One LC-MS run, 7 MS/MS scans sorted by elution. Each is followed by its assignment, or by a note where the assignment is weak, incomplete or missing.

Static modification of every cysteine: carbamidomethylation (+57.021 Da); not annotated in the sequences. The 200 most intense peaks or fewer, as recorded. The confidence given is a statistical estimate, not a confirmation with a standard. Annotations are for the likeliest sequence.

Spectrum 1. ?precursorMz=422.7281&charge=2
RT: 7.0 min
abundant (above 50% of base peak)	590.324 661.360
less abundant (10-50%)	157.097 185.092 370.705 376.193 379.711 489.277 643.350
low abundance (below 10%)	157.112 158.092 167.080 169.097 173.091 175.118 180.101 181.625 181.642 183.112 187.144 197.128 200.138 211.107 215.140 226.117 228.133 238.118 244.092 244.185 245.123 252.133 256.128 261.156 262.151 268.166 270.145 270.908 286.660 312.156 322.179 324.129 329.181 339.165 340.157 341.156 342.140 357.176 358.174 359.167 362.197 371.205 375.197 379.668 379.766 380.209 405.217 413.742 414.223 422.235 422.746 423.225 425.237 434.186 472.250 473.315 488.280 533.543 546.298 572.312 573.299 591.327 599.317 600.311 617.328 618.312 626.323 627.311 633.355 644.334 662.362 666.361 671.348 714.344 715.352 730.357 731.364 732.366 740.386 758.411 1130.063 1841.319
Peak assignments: y2 +NK (261.156), y3 +N (375.197), y4 +L (488.280), y5 +E (617.328), y6 +N (731.364), b2 +IN (228.133), b3 +E (357.176), y3-NH3 (358.174), y5-H2O (599.317), y6-NH3 (714.344), b2-NH3 (211.107), b3-H2O (339.165), a2 (200.138), a3 (329.181), y6-NH3 isotope (715.352), y6 isotope (732.366)
Top hit: INELNNK
Probability: 90%
Other candidates: none found
Formula: C35H61N11O13
Backbone bonds with an ion: 5 of 6

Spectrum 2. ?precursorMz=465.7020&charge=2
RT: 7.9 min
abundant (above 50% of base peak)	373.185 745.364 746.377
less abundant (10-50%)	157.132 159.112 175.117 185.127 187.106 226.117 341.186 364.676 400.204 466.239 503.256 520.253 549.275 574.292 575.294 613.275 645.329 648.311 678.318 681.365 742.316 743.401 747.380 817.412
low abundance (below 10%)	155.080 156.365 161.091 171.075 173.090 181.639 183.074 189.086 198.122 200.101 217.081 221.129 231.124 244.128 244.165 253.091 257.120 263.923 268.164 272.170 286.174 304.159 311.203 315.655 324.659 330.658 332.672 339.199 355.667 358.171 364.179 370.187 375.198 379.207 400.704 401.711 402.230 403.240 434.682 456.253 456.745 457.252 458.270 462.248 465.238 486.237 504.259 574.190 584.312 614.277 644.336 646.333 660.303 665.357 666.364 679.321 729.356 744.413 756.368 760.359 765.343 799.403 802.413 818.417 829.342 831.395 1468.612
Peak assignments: y1 +R (175.117), y3 +GF (379.207), y5 +SM[Oxidation] (613.275), y6 +E (742.316), y7 +S (829.342), b2 +TS (189.086), y5-CH4SO (549.275), y6-CH4SO (678.318), y7-CH4SO (765.343), b2-H2O (171.075), a2 (161.091), y5 isotope (614.277), y6-CH4SO isotope (679.321)
Top hit: TSESM[Oxidation]GFR
Probability: 90%
Other candidates: none found
Formula: C37H59N11O15S
Backbone bonds with an ion: 5 of 7
Taxon: Saccharomyces cerevisiae

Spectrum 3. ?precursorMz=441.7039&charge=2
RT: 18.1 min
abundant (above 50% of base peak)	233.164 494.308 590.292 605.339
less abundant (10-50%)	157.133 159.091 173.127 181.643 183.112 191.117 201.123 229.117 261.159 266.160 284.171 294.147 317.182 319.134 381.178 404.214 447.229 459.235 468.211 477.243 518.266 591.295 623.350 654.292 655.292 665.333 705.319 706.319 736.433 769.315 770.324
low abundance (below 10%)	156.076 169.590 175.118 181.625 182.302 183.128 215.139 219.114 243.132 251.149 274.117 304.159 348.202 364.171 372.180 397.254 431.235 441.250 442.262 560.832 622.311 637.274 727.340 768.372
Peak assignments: y2 +M[Oxidation]K (294.147), y3 +S (381.178), y4 +S (468.211), y5 +W (654.292), y6 +D (769.315), b2 +LD (229.117), y3-CH4SO (317.182), y4-CH4SO (404.214), y5-CH4SO (590.292), y5-NH3++ (319.134), y6-CH4SO (705.319), a2 (201.123), immonium W (159.091), y5-CH4SO isotope (591.295), y5 isotope (655.292), y6-CH4SO isotope (706.319), y6 isotope (770.324)
Top hit: LDWSSM[Oxidation]K
Probability: 99%
Other candidates: none found
Formula: C38H59N9O13S
Backbone bonds with an ion: 5 of 6
Taxon: Saccharomyces cerevisiae
Likely interfering peptide: FLEPIHK [z=2] - b2 (261.159), y2 (284.171), y3 (397.254), y4 (494.308), y5 (623.350), y6 (736.433)

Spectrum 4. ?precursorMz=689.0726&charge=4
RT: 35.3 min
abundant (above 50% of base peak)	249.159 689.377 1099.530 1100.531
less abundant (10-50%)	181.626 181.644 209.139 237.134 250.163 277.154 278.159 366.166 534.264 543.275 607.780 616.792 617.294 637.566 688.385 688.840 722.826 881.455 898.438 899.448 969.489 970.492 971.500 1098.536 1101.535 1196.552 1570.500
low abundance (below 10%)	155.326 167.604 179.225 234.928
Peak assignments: y11 (1196.552), b2 +HV (237.134), b10++ (543.275), b11++ +M[Oxidation] (616.792), b13++ +PD (722.826), b10-H2O++ (534.264), a2 (209.139), b11++ isotope (617.294)
Top hit: HVPLHDLDGTM[Oxidation]PDLSSESGQM[Oxidation]VIDK
Probability: 60%
Other candidates: none found

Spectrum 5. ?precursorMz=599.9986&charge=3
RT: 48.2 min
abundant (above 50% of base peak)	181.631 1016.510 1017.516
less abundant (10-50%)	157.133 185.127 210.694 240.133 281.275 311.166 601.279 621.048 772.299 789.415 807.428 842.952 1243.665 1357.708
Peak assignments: y9 (1016.510), y11 +NL (1243.665), y15++ (807.428), y16++ +A (842.952), b2 +IA (185.127), b4-H2O (311.166), a2 (157.133), y9 isotope (1017.516)
Top hit: IAGSLLNLGYNDHGIIK
Probability: 90%
Other candidates: none found
Formula: C81H132N22O24
Backbone bonds with an ion: 4 of 16
Taxon: Saccharomyces cerevisiae

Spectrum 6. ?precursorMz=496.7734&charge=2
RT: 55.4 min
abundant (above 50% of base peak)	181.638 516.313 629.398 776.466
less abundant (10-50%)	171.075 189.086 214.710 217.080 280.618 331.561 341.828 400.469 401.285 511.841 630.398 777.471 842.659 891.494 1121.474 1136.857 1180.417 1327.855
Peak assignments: y3 +IIR (401.285), y4 +D (516.313), y5 +L (629.398), y6 +F (776.466), y7 +D (891.494), b2 +TD (217.080), a2 (189.086), y5 isotope (630.398), y6 isotope (777.471)
Top hit: TDFLDIIR
Probability: 99%
Other candidates: none found
Formula: C45H73N11O14
Backbone bonds with an ion: 5 of 7
Taxon: Saccharomyces cerevisiae

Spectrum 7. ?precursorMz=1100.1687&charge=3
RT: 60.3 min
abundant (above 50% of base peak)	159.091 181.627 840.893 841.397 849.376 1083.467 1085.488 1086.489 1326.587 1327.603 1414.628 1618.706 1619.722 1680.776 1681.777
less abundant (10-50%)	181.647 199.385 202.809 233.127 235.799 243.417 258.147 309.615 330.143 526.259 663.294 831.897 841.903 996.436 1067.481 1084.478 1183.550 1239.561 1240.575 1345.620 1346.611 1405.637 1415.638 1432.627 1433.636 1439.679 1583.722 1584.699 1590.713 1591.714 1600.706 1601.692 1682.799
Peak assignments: y6 (663.294), y7 +W (849.376), y8 +F (996.436), y9 +S (1083.467), y11 +GV (1239.561), y12 +S (1326.587), y13 +L (1439.679), y15 +GS (1583.722), y16 +P (1680.776), y16++ (840.893), b10 (1085.488), b13 +PYS (1432.627), b14 +W (1618.706), y2-H2O (258.147), y16-H2O++ (831.897), y29-NH3++ (1584.699), b10-H2O (1067.481), b12-H2O (1327.603), b13-H2O (1414.628), b14-H2O (1600.706), a14 (1590.713), immonium W (159.091), y16++ isotope (841.397), y16++ 2nd isotope (841.903), y9 isotope (1084.478), b10 isotope (1086.489), y11 isotope (1240.575), b13-H2O isotope (1415.638), a14 isotope (1591.714), b14 isotope (1619.722), y16 isotope (1681.777)
Top hit: LSSEHPFASEPYSWPGSLSGVSFWTNGDEK
Probability: 90%
Other candidates: none found
Formula: C150H208N36O49
Backbone bonds with an ion: 11 of 29
Taxon: Saccharomyces cerevisiae

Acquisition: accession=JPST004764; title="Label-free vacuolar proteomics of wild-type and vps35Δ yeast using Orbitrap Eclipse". Sampled organism(s): Saccharomyces cerevisiae. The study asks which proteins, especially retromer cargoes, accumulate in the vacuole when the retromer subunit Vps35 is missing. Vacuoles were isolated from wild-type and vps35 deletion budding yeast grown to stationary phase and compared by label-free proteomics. Sample conditions: strain: BY4741; material: isolated vacuoles; genotype: wild type; time: stationary phase. Proteins were digested with trypsin. Data were collected with HCD fragmentation on Orbitrap Eclipse.